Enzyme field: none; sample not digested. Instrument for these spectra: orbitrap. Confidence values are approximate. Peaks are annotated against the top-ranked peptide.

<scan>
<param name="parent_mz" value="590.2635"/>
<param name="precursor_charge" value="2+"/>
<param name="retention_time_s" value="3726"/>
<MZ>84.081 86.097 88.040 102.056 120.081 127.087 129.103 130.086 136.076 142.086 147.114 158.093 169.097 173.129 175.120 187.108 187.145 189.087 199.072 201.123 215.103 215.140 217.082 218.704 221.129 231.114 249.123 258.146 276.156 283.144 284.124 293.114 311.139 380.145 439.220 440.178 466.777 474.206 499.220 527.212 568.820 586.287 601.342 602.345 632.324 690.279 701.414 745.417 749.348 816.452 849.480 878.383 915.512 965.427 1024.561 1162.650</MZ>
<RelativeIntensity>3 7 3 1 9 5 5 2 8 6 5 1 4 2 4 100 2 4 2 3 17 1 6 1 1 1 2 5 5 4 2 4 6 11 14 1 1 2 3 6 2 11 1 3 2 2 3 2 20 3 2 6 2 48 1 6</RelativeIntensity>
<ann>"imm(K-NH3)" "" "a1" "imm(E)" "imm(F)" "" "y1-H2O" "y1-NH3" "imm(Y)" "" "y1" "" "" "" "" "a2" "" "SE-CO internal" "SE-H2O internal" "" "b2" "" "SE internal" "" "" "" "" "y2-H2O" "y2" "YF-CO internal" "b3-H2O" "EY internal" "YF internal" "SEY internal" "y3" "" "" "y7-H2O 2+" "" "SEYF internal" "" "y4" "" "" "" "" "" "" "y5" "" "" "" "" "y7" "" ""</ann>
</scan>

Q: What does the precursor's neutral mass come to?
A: 1178.512 Da, which is the difference m/z − 1.00728 multiplied by 2.

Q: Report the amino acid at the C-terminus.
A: Lysine [K].

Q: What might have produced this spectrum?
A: DVSEYFYEK
Confidence: 99%
Could also be: none close